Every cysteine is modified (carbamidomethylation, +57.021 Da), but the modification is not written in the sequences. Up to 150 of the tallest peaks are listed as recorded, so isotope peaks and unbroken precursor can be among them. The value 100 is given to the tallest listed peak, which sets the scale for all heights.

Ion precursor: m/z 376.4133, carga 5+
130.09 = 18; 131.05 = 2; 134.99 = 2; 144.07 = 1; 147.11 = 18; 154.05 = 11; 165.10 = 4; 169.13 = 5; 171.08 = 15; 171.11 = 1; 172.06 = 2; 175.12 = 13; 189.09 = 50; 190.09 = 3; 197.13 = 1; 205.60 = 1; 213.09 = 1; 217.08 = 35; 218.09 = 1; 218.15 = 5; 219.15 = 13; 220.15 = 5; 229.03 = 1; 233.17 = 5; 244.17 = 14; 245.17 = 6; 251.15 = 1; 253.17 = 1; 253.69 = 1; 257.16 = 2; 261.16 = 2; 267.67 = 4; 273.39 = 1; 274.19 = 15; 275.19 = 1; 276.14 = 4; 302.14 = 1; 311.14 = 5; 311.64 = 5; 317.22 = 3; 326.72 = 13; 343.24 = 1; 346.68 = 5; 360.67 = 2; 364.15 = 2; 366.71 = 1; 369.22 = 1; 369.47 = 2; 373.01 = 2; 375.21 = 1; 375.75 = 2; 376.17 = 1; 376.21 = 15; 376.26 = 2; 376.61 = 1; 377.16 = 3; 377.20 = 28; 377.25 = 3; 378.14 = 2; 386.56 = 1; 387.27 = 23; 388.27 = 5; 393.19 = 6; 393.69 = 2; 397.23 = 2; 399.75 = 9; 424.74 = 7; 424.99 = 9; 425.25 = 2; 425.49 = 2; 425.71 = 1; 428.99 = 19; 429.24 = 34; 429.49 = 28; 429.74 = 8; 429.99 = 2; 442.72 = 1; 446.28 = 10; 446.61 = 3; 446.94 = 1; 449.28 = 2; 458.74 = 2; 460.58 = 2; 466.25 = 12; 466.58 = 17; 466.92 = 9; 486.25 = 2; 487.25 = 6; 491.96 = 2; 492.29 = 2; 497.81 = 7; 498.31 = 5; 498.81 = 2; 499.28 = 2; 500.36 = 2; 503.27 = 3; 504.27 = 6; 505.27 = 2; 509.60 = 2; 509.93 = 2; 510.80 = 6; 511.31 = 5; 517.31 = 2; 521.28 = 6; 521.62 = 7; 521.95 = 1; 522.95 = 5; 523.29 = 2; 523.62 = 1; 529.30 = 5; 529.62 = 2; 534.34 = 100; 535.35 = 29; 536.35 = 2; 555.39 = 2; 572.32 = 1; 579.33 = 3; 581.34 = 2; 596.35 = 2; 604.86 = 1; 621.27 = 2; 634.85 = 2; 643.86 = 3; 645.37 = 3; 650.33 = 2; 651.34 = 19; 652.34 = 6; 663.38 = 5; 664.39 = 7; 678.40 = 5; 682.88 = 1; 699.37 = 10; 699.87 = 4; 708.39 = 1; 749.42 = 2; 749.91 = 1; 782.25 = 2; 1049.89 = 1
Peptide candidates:
1. FQEHSRVPVIRPDVAK [0.90]
PTMs: none; Molecular formula: C84H136N26O23; Precursor mass error: +1.6 ppm; Explained intensity: 14%; Bond coverage: 11 of 15; Source protein: Propionyl-CoA carboxylase alpha chain, mitochondrial (Pcca, Q91ZA3); Protein positions: 539-554; Species: Mus musculus; Neutral mass: 1877.030 Da; Stretches of unproven order: F1-Q2, S5-R6, I10-R11, P12-D13
Peak assignments:
130.09 y1-NH3
147.11 y1
218.15 y2
276.14 b2
317.22 y3
373.01 precursor-NH3^5+
393.19 b6^2+
393.69 b6^2+ isotope
399.75 y7^2+
442.72 b7^2+
446.28 y12^3+
446.61 y12^3+ isotope
446.94 y12^3+ 2nd isotope
449.28 y8^2+
491.96 y13^3+
492.29 y13^3+ isotope
497.81 y9^2+
498.31 y9^2+ isotope
498.81 y9^2+ 2nd isotope
521.28 b13^3+
521.62 b13^3+ isotope
521.95 b13^3+ 2nd isotope
529.30 y5

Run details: In terms of species, the sample is from Mus musculus. The study asks how the mRNA-binding protein CLUH organises mitochondrial metabolism in liver cells in response to nutrients. Label-free proteomics compared primary hepatocytes from liver-specific Cluh knockout mice and wild-type littermates, under basal glucose-rich medium and after 2 h of HBSS starvation. Recorded for this sample: material: primary hepatocytes; genotype: liver-specific Cluh knockout. The sample was digested using trypsin. Fragmentation by HCD; spectra measured on Q Exactive.